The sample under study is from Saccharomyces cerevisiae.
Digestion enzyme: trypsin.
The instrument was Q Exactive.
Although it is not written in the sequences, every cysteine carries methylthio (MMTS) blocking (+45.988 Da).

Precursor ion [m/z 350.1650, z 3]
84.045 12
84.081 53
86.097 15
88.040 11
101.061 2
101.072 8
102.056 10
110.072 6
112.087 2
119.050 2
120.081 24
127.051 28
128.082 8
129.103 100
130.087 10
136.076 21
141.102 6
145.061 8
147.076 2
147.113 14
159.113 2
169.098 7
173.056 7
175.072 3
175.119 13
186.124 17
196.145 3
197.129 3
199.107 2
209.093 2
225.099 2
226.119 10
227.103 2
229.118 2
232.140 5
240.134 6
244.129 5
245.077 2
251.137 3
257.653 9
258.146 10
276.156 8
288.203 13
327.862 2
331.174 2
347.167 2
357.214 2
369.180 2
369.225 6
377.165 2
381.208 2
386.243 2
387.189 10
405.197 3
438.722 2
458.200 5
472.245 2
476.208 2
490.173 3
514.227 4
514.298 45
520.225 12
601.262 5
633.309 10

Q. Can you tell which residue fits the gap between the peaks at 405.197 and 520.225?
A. Spacing 115.028 -> aspartate (D), residue mass 115.027.

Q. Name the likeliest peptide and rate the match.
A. GDDKIDEEK
Confidence: 0.99

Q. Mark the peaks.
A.
129.103 → y1-H2O
84.081 → imm. K-NH3
86.097 → imm. L/I
147.113 → y1
84.045 → imm. E-H2O
520.225 → y4
88.040 → imm. D
633.309 → y5
102.056 → imm. E
387.189 → y3-H2O
130.087 → y1-NH3
258.146 → y2-H2O
145.061 → a2
276.156 → y2
173.056 → b2
405.197 → y3
381.208 → y6²⁺
438.722 → y7²⁺

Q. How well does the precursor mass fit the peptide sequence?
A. The error is +1.1 ppm relative to the theoretical m/z of 350.1646.